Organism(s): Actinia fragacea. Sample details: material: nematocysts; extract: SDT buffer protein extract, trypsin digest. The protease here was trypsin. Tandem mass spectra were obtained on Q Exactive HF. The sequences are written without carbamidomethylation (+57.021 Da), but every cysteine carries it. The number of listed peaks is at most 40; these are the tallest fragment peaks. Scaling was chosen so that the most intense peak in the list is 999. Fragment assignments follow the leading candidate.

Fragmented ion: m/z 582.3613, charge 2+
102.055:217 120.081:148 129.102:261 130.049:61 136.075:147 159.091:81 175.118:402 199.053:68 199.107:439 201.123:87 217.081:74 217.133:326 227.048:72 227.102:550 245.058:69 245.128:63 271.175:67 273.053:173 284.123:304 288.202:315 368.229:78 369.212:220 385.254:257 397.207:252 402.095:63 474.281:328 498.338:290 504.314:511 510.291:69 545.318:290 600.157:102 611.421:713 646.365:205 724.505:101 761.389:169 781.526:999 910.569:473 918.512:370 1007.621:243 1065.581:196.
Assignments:
E immonium 102.06
a2 129.10
y1 175.12
internal-PE-CO 199.11
internal-PE 227.10
y2-NH3 271.18
internal-PEG 284.12
y2 288.20
y3-NH3 368.23
y3 385.25
internal-PEGI 397.21
y4 498.34
y9^2 504.31
internal-PEGII 510.29
y5 611.42
y6 724.51
y7 781.53
y8 910.57
y9 1007.62
Peptide call: GVPEGIILPIR (confidence 99%)
Mods: none
Molecular formula: C54H94N14O14
Calculated mass: 1162.7074 Da
Mass error: +0.6 ppm
Intensity explained: 66%
Neutral mass: 1162.708 Da
Stretches of unproven order: G1-V2